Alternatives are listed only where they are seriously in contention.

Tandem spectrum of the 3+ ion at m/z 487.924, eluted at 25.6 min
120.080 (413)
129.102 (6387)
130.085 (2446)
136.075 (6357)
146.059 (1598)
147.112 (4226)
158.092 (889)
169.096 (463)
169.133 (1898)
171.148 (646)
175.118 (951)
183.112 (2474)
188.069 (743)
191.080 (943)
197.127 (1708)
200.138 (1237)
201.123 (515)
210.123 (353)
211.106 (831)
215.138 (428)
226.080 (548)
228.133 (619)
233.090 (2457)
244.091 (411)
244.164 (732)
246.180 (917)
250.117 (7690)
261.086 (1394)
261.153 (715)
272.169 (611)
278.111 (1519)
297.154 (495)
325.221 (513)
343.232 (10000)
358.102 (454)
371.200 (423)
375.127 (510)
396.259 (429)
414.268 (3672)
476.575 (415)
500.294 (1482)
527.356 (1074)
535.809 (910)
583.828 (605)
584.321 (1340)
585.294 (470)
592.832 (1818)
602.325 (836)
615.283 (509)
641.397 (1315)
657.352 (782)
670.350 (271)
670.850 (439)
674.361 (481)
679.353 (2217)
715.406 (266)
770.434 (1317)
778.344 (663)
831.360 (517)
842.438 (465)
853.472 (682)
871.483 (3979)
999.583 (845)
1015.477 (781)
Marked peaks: [(147.112, "y1"), (246.180, "y2"), (343.232, "y3"), (414.268, "y4"), (527.356, "y5"), (641.397, "y6"), (770.434, "y7"), (871.483, "y8"), (999.583, "y9"), (500.294, "y9++"), (535.809, "y10++"), (592.832, "y11++"), (674.361, "y12++"), (278.111, "b2"), (129.102, "y1-H2O"), (130.085, "y1-NH3"), (325.221, "y3-H2O"), (396.259, "y4-H2O"), (853.472, "y8-H2O"), (583.828, "y11-H2O++"), (584.321, "y11-NH3++"), (261.086, "b2-NH3"), (375.127, "b3-NH3"), (250.117, "a2"), (169.096, "int. AP"), (169.133, "int. PV-CO"), (197.127, "int. PV"), (200.138, "int. AK"), (226.080, "int. EN-H2O"), (228.133, "int. NL"), (244.091, "int. EN"), (136.075, "imm(Y)")]
Sequences that fit:
#1 NYNAKTENLAPVK	0.99
Modifications: none
Formula: C64H104N18O21
Monoisotopic mass: 1460.7623 Da
Taxon: Homo sapiens
Order not shown by the fragments: none

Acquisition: The sample comes from Homo sapiens. Proteins were subjected to digestion with trypsin. Spectra were acquired by HCD fragmentation.